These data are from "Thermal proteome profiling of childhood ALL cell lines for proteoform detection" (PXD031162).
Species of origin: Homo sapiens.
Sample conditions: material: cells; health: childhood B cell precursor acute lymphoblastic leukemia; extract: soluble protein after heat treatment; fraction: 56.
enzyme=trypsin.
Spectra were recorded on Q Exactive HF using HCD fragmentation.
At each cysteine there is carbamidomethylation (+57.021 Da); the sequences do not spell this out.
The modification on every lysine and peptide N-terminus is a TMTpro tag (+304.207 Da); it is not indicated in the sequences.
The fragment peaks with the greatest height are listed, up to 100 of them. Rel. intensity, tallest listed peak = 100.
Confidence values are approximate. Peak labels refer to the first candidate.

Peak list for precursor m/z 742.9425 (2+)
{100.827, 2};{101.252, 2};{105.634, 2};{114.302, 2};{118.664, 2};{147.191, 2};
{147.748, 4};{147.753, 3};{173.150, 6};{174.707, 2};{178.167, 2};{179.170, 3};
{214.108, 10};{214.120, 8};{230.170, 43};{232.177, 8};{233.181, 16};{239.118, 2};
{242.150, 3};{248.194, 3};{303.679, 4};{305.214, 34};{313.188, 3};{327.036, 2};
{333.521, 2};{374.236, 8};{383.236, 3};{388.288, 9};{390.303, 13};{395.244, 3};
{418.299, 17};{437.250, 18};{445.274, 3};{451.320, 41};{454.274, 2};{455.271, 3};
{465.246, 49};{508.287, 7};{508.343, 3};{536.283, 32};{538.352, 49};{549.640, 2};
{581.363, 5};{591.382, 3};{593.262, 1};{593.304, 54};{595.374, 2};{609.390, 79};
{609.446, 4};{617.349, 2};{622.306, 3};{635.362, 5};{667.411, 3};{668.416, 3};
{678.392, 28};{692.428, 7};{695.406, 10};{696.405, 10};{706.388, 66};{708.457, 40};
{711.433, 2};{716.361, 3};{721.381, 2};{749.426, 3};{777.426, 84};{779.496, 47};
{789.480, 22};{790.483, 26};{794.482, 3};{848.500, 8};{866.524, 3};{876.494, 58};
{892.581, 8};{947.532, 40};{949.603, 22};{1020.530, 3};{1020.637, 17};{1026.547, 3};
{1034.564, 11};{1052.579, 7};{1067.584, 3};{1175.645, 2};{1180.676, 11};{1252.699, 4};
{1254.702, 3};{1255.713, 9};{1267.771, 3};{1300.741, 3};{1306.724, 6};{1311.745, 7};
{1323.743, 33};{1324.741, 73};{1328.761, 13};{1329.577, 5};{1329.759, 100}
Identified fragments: {"y1": 451.320, "y2": 538.352, "y3": 609.390, "y4": 708.457, "y5": 779.496, "y6": 892.581, "y7": 949.603, "y8": 1020.637, "b1": 465.246, "b2": 536.283, "b3": 593.304, "b4": 706.388, "b5": 777.426, "b6": 876.494, "b7": 947.532, "b8": 1034.564, "y3-H2O": 591.382, "a1": 437.250, "a2": 508.287, "a4": 678.392, "a5": 749.426, "a6": 848.500, "internal AGI": 242.150, "internal AGIA": 313.188, "tag ion": 305.214}
Peptide call: CAGIAVASK, firm
Chemical formula: C52[13C]14H115N13[15N]4O18S
Calculated mass: 1483.8678 Da
Precursor mass error: +1.8 ppm
Explained intensity: 57%
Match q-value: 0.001
Protein: 3-hydroxyacyl-CoA dehydrogenase type-2 (HSD17B10, Q99714)
Neutral mass: 1483.870 Da
Specificity: one end was not made by the enzyme
Order not fixed by the main ion series: none